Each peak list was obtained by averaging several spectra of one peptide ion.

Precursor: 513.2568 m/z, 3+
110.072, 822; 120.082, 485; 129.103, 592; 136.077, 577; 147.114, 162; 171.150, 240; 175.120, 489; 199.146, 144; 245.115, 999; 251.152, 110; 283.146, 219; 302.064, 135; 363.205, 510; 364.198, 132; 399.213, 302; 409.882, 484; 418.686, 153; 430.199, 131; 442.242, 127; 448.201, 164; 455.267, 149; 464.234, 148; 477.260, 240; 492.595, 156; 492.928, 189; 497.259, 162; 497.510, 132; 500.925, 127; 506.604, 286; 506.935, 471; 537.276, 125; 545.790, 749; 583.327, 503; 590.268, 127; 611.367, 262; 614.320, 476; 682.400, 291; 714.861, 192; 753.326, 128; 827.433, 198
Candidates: {"FYHHLDAHWRR": "very strong, 99%"}
Cleavages seen: 6 of 10; From protein: DNA helicase IV (helD, P15038); Residues: 80-90; Residues whose order the peaks leave open: L5-D6, A7-R10
Assigned peaks:
110.072	immonium H
545.790	y_8 2+
136.077	immonium Y
363.205	y_5 2+
175.120	y_1
120.082	immonium F
409.882	y_9 3+
614.320	y_9 2+
477.260	y_7 2+
283.146	a_2
448.201	b_3
464.234	y_10 3+
364.198	y_8 3+
537.276	y_8-NH3 2+
251.152	int(HL)

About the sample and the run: The sample was taken from Escherichia coli. The fragmentation method was HCD.